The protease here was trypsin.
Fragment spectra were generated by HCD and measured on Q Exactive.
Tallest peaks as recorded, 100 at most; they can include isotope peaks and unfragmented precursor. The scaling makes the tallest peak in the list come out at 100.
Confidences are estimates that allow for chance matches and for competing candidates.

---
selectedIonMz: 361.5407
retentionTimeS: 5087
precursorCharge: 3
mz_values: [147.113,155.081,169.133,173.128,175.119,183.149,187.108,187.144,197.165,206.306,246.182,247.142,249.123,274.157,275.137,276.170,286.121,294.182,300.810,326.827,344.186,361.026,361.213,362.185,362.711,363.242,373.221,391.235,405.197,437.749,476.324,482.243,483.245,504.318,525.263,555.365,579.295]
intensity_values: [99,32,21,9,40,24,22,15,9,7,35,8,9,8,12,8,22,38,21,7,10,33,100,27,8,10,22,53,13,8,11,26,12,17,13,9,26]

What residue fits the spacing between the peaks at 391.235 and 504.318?
Delta = 113.083; match: leucine or isoleucine (L/I) (residue mass 113.084).

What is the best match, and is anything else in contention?
KYVIPGMFK [0.99]

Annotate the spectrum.
147.113 is y1+ +K | 294.182 is y2+ +F | 482.243 is y4+ +GM | 579.295 is y5+ +P | 391.235 is b3+ +KYV | 504.318 is b4+ +I | 276.170 is y2-H2O+ | 274.157 is b2-H2O+ | 275.137 is b2-NH3+ | 373.221 is b3-H2O+ | 363.242 is a3+ | 476.324 is a4+ | 155.081 is int. PG | 286.121 is int. PGM | 483.245 is y4+ 13C

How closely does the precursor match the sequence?
Using the theoretical m/z of 361.5404, one obtains an error of +0.8 ppm.

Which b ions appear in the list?
b3 and b4.

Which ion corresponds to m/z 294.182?
The ion at m/z 294.182 is y2+, corresponding to the last 2 residues (FK), charge 1+.